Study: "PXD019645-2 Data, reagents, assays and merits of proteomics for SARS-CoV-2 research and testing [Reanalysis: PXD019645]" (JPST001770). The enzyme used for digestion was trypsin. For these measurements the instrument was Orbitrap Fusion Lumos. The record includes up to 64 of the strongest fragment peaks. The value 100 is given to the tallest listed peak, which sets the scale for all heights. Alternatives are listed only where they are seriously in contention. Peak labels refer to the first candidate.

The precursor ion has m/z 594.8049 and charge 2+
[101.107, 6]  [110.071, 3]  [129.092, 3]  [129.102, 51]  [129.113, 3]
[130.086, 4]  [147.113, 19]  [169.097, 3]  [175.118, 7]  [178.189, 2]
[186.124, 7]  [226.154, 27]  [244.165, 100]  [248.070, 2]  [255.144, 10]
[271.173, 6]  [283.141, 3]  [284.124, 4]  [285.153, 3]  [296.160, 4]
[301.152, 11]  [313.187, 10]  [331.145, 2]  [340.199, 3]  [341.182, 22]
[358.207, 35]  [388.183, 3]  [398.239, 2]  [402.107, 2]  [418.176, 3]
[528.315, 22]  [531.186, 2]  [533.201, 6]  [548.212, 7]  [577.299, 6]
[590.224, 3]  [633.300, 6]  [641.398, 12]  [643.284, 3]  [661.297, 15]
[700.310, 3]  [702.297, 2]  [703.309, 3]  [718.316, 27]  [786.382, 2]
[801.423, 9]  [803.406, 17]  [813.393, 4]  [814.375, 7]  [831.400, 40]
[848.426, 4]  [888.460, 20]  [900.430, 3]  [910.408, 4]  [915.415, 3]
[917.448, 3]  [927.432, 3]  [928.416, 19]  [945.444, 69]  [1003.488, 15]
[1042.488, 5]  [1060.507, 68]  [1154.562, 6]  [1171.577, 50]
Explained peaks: 147.113 y1 +K; 244.165 y2 +P; 358.207 y3 +N; 528.315 y5 +GI; 641.398 y6 +L; 801.423 y7 +C(cam); 888.460 y8 +S; 1003.488 y9 +D; 1060.507 y10 +G; 186.124 b2 +KG; 301.152 b3 +D; 388.183 b4 +S; 548.212 b5 +C(cam); 661.297 b6 +L; 718.316 b7 +G; 831.400 b8 +I; 945.444 b9 +N; 1042.488 b10 +P; 129.102 y1-H2O; 130.086 y1-NH3; 226.154 y2-H2O; 340.199 y3-H2O; 341.182 y3-NH3; 169.097 b2-NH3; 283.141 b3-H2O; 284.124 b3-NH3; 531.186 b5-NH3; 643.284 b6-H2O; 700.310 b7-H2O; 813.393 b8-H2O; 814.375 b8-NH3; 927.432 b9-H2O; 928.416 b9-NH3; 101.107 a1; 633.300 a6; 803.406 a8; 917.448 a9; 248.070 int. SC(cam); 285.153 int. GIN; 331.145 int. C(cam)LG; 398.239 int. LGIN; 418.176 int. SC(cam)LG
Candidate peptides:
* KGDSC(cam)LGINPK (85%)
* KGDSC(cam)LGLNPK (10%)
Leucine and isoleucine cannot be told apart here.
Calculated mass: 1187.5969 Da
Bonds covered: 10 of 10
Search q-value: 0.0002
Residues whose order the peaks leave open: none